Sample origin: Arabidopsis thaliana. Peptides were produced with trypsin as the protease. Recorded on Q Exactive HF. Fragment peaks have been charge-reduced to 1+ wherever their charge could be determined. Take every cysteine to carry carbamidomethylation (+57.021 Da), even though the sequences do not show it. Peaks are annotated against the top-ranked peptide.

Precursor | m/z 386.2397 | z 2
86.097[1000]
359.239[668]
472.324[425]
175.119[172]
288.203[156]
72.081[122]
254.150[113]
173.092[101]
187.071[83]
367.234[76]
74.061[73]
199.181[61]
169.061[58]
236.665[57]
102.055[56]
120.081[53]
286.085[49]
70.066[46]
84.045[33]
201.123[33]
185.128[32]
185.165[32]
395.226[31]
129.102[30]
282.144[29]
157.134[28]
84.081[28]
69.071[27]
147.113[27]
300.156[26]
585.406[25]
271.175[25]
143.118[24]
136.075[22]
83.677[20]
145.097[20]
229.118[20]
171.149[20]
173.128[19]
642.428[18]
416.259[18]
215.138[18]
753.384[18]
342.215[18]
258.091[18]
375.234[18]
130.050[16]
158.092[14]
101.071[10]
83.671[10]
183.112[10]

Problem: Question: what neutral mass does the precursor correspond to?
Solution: With 1.00728 as the proton mass, (m/z − 1.00728) × 2 = 770.465 Da.

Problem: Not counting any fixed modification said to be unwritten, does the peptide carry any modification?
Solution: No, none.

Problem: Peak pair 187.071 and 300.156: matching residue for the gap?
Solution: Gap: 113.085 | Match: leucine or isoleucine (L/I) | Residue mass: 113.084

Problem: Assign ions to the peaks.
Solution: 84.05 -> Imm-E-H2O, 86.10 -> Imm-L/I, 102.06 -> a1, 157.13 -> internal IA-CO, 158.09 -> y1-NH3, 169.06 -> b2-H2O, 175.12 -> y1, 185.13 -> internal IA, 187.07 -> b2, 236.67 -> y4++, 271.18 -> y2-NH3, 282.14 -> b3-H2O, 288.20 -> y2, 300.16 -> b3, 342.22 -> y3-NH3, 359.24 -> y3, 395.23 -> b4-H2O, 472.32 -> y4, 585.41 -> y5, 642.43 -> y6

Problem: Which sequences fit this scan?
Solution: EGIIALR - 0.99

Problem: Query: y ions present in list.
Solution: y1, y2, y3, y4, y5 and y6.

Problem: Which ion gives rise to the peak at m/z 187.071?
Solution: m/z 187.071 is due to b2, that is, the first 2 residues (EG), charge 1+.

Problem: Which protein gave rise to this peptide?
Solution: T-complex protein 1 subunit zeta 1 (CCT6A, Q9M888), residues 311 to 317; it is shared, with other genes numbering 1.

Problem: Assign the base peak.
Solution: Peak at m/z 86.097, assigned Imm-L/I: the immonium ion of leucine or isoleucine.